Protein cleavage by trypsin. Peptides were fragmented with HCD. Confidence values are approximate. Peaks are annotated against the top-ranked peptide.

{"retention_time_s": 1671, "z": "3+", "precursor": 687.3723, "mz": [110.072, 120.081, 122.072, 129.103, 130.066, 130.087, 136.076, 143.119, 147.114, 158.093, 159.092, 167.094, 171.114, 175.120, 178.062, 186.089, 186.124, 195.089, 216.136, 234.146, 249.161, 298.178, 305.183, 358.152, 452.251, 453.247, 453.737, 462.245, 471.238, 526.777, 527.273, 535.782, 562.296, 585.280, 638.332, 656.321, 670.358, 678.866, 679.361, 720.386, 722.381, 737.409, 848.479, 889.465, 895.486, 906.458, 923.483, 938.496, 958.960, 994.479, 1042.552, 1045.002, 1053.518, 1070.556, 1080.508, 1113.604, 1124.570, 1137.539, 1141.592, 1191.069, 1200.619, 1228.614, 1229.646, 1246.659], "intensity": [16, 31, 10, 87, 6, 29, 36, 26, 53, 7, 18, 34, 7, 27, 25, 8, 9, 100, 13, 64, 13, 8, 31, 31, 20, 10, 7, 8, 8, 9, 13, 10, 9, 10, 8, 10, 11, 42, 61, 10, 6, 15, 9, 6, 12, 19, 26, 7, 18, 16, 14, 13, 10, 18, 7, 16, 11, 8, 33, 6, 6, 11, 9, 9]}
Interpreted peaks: y1-H2O at 129.10, y1 at 147.11, immonium F at 120.08, y1-NH3 at 130.09, b2 at 186.12, y17++ at 889.47, y7 at 722.38
First choice: GKPSIIVDKDDGLGKFDGAK
Conf.: tentative
Lower-ranked matches: none in contention
Probable co-eluting peptide: QGANRPLWFASK, 2+, precursor 687.87. Ions: b2 at 186.09, y2 at 234.15, y3 at 305.18, y4 at 452.25, y5 at 638.33, b7 at 737.41, b8 at 923.48, b9 at 1070.56, b10 at 1141.59, b11 at 1228.61